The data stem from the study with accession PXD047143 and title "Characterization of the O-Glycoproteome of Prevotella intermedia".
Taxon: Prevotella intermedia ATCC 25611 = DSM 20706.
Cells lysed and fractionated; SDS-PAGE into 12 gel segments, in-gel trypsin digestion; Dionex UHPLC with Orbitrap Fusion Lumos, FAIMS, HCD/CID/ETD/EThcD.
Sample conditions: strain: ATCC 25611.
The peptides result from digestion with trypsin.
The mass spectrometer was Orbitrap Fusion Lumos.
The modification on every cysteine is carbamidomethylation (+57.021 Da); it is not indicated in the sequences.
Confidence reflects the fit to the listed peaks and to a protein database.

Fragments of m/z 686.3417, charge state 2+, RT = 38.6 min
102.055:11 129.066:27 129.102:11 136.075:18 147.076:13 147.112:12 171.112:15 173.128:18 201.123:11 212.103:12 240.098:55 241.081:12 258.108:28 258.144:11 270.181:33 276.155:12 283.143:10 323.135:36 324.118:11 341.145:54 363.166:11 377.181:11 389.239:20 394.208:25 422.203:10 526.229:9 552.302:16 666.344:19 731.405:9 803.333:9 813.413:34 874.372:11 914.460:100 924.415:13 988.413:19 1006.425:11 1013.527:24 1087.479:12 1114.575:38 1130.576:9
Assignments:
- y7, 914.46
- b2-H2O, 240.10
- b3-H2O, 341.15
- y9, 1114.58
- y6, 813.41
- b2, 258.11
- y8, 1013.53
- y3, 389.24
- y5, 666.34
- int TV-CO, 173.13
- Y immonium, 136.08
- y4, 552.30
- y1, 147.11
- y2, 276.16
- b2-NH3, 241.08
- y1-H2O, 129.10
- a1, 102.06
- y2-H2O, 258.14
- int TV, 201.12
- int TFN, 363.17
- int TFNY, 526.23
First choice: EQTVTFNYLEK (0.99)
Modifications: none | Molecular formula: C62H94N14O21 | Precursor mass error: -2.1 ppm | Share of listed intensity explained: 64% | Bonds covered: 9 of 10 | Precursor neutral mass: 1370.669 Da